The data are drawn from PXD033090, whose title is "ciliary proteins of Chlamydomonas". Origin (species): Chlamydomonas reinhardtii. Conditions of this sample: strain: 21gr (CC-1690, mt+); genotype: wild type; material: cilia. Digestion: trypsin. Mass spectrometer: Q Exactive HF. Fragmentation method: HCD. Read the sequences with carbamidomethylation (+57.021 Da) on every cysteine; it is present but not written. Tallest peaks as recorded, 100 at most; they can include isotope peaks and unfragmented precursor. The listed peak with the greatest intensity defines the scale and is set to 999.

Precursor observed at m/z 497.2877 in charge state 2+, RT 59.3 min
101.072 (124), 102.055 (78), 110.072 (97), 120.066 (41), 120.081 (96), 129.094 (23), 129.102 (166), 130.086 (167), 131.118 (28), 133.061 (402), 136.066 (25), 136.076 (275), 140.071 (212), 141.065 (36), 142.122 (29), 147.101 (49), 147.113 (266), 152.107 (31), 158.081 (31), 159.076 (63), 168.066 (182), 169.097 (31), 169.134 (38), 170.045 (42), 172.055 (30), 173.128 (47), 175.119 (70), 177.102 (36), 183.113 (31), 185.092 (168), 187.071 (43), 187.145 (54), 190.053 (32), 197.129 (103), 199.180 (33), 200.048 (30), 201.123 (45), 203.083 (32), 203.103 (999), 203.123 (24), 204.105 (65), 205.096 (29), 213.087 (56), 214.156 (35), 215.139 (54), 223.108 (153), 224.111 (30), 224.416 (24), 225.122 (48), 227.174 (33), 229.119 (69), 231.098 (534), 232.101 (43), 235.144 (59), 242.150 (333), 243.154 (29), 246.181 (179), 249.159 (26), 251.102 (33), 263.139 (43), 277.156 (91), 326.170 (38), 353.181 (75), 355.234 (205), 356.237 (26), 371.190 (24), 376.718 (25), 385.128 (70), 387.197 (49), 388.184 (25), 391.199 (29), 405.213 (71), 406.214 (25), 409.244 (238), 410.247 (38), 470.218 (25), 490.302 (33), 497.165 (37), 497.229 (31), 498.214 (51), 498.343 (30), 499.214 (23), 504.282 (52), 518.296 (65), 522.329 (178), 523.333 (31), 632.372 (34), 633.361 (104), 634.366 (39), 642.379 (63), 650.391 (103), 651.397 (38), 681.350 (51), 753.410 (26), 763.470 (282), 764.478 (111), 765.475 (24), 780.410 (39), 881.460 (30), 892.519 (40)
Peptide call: TELQIYVK, probability 0.99
Mods: none | Elemental formula: C46H76N10O14 | Calculated mass: 992.5542 Da | Precursor mass error: +6.6 ppm | Intensity explained: 61% | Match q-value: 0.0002 | From protein: Cilia- and flagella-associated protein 73 (FAP73, M1V4Y8) | Measured neutral mass: 992.561 Da
Peak assignments: a2 = 203.103, b2 = 231.098, internal LQ = 242.150, y6 = 763.470, imm. Y = 136.076, y1 = 147.113, y3 = 409.244, internal LQI = 355.234, y2 = 246.181, y4 = 522.329, y1-NH3 = 130.086, y1-H2O = 129.102, imm. Q = 101.072, y6 isotope = 764.478, y5-NH3 = 633.361, y5 = 650.391, internal IY = 277.156, imm. E = 102.055, internal ELQ-H2O = 353.181, internal QIY = 405.213, a2 isotope = 204.105, internal LQIY = 518.296, internal YV-CO = 235.144, b2-H2O = 213.087, internal QIYV = 504.282, internal YV = 263.139, b2 isotope = 232.101, y7 = 892.519, y5-NH3 isotope = 634.366, b3-H2O = 326.170, y3 isotope = 410.247, y5 isotope = 651.397, internal LQ-CO = 214.156, y4 isotope = 523.333, internal LQ isotope = 243.154, internal LQI isotope = 356.237, internal IY-CO = 249.159, internal QIY isotope = 406.214, y6 2nd isotope = 765.475, internal ELQ = 371.190